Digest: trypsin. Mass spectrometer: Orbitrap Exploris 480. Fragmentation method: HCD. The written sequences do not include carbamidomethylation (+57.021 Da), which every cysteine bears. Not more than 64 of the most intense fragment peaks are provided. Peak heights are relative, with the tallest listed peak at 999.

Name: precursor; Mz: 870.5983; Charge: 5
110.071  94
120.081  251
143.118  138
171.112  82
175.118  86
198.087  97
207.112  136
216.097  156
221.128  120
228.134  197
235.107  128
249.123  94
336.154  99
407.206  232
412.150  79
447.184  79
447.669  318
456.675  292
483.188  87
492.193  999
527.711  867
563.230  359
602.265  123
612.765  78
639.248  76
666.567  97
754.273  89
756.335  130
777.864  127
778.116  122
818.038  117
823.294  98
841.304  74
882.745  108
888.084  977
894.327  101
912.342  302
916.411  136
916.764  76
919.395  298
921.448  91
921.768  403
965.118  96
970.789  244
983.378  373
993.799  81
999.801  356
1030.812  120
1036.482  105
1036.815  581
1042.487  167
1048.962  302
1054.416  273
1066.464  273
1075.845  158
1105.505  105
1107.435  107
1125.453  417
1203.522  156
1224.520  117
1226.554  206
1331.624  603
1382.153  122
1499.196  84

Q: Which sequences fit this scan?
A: M[+15.9949]GTSM[+15.9949]VDSAAAAVQSFTPINQIHQHLCAFHFYAYDMTR
How sure: confident, 99%
Not ruled out: none

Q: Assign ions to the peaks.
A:
imm. H: 110.07
imm. F: 120.08
int. AV-CO: 143.12
int. AV: 171.11
y1: 175.12
int. QS-H2O: 198.09
int. SF-CO: 207.11
int. QS: 216.10
int. FT-CO: 221.13
int. VQ: 228.13
int. SF: 235.11
int. FT: 249.12
int. SFT: 336.15
y3: 407.21
y9++: 602.27
b6: 639.25
b7: 754.27
y6: 756.34
y19+++: 818.04
b8-H2O: 823.29
b8: 841.30
y21+++: 888.08
b9-H2O: 894.33
b9: 912.34
y14++: 916.41
y7: 919.40
y22+++: 921.77
y23+++: 970.79
b10: 983.38
y24+++: 999.80
y25+++: 1042.49
y16++: 1048.96
b11: 1054.42
y8: 1066.46
y17++: 1105.51
b12-H2O: 1107.44
b12: 1125.45
y9: 1203.52
b13: 1224.52
y19++: 1226.55
y21++: 1331.62
y22++: 1382.15
y24++: 1499.20

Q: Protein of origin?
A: BnaA10g03690D protein (BnaA10g03690D, A0A078IAU6, Brassica napus), residues 22 to 59; the same sequence is also encoded elsewhere (other genes: 1).

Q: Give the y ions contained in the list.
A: y1, y3, y6, y7, y8, y9, y14, y16, y17, y19, y21, y22, y23, y24 and y25.

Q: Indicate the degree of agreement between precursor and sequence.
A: The m/z should be 870.5992 in theory, so the error is -1.1 ppm.

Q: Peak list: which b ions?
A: b6, b7, b8, b9, b10, b11, b12 and b13.